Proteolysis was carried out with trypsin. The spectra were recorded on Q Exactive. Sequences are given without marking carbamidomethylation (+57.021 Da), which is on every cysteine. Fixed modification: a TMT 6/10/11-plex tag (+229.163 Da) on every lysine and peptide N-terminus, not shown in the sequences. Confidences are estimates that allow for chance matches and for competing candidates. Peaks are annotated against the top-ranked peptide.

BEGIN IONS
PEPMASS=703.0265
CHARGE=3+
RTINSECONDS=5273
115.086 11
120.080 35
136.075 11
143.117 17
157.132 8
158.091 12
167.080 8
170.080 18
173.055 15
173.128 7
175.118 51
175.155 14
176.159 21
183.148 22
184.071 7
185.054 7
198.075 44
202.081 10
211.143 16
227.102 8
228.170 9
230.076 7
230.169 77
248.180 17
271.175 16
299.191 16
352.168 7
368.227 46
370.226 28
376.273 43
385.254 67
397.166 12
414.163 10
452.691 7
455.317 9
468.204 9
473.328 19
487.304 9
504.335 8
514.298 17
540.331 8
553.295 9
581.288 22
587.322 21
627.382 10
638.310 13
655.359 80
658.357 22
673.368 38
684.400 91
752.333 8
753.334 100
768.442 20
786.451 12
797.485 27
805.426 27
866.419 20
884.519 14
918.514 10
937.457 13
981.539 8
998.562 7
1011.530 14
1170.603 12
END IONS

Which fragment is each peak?
175.118 y1, 385.254 y3, 514.298 y4, 627.382 y5, 684.400 y6, 797.485 y7, 884.519 y8, 998.562 y9, 1170.603 y11, 397.166 b1, 468.204 b2, 581.288 b3, 638.310 b4, 753.334 b5, 866.419 b6, 937.457 b7, 158.091 y1-17, 271.175 y2-17, 368.227 y3-17, 981.539 y9-17, 370.226 b2-98, 540.331 b4-98, 655.359 b5-98, 768.442 b6-98, 1011.530 b9-98, 553.295 a3, 173.055 int GD, 183.148 int PL-28, 184.071 int NS-18, 202.081 int NS, 211.143 int PL, 227.102 int EP, 230.076 int DN, 230.169 intact tag

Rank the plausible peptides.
{"S[Phospho]ALGDLAGDNSLGLEPLR": 0.99}

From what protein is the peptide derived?
E3 ubiquitin-protein ligase RNF130 (RNF130, Q86XS8), residues 341 to 358.

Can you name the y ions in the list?
y1, y3, y4, y5, y6, y7, y8, y9 and y11.

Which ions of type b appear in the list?
b1, b2, b3, b4, b5, b6 and b7.